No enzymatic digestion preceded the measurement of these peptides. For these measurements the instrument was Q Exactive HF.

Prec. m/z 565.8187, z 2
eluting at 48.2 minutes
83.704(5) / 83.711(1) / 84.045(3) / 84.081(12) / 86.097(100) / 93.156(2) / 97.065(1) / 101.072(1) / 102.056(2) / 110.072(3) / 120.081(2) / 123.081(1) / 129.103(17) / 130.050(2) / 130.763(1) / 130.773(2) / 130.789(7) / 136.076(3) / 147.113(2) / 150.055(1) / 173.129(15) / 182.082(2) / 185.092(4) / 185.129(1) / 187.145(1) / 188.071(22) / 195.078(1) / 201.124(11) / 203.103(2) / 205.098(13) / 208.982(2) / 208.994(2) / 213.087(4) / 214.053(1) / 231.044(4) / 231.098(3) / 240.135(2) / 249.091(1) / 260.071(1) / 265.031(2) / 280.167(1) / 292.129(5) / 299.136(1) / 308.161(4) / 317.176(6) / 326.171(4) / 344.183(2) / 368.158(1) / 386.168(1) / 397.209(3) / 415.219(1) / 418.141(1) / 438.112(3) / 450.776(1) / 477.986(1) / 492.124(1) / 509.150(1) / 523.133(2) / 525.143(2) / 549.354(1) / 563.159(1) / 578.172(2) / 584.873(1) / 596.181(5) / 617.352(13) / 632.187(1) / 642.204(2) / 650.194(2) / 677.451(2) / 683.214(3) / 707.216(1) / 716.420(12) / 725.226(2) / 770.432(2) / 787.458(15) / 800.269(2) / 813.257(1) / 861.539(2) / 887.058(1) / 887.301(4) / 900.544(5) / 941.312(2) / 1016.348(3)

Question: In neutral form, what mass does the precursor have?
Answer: 1129.623 Da. Working: subtract the proton mass 1.00728 from the m/z, then multiply by 2.

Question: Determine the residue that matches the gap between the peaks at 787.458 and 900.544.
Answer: Measured gap 113.086 versus residue mass 113.084: a match to leucine or isoleucine (L/I).

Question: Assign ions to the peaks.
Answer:
mz,ion
147.113,y1
617.352,y4
716.420,y5
787.458,y6
900.544,y7
450.776,y7++
231.098,b2
344.183,b3
415.219,b4
129.103,y1-H2O
770.432,y6-NH3
213.087,b2-H2O
326.171,b3-H2O
397.209,b4-H2O
102.056,a1
203.103,a2
185.129,internal IA
84.045,Imm-E-H2O
84.081,Imm-K-NH3
86.097,Imm-L/I
101.072,Imm-Q

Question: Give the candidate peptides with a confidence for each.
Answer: ETIAVWRQK (near certain)

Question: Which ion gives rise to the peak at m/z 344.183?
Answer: m/z 344.183 = b3; the first 3 residues (ETI), charge 1+.